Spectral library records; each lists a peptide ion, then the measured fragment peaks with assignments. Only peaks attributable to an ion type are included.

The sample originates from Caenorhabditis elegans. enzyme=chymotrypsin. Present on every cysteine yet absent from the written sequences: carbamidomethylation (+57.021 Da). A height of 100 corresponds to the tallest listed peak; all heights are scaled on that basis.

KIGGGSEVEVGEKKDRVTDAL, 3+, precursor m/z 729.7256
214.192	5	a2
224.176	7	b2-18
242.187	7	b2
674.386	18	y6
789.413	18	y7
857.439	16	b9
917.506	32	y8
1045.603	28	y9
1174.645	10	y10
1231.666	72	y11
1330.736	40	y12
1441.767	10	y13-18
1459.777	25	y13
1558.847	16	y14
1687.893	7	y15
1831.947	6	y17
1888.967	10	y18
1927.977	17	y19-18
1945.989	100	y19
1985.037	8	b19
2041.062	5	y20-18
Estimated confidence: 99%

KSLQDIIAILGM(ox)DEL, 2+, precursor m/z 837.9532
205.064	41	int GM(ox)
217.082	19	int DE-28
243.134	22	y2-18
244.093	10	int QD
245.077	46	int DE
263.070	20	int M(ox)D
320.092	51	int GM(ox)D
357.178	20	int LQD
392.114	27	int M(ox)DE
433.177	37	int LGM(ox)D
444.210	15	int SLQD
449.135	31	int GM(ox)DE
562.219	12	y5-18
572.306	28	b5
657.398	15	a6
667.381	13	b6-18
675.301	11	y6-18
685.390	50	b6
693.310	13	y6
798.476	47	b7
841.517	10	a8
869.512	100	b8
954.597	13	a9
982.596	89	b9
1095.679	25	b10
1152.703	12	b11
Estimated confidence: 99%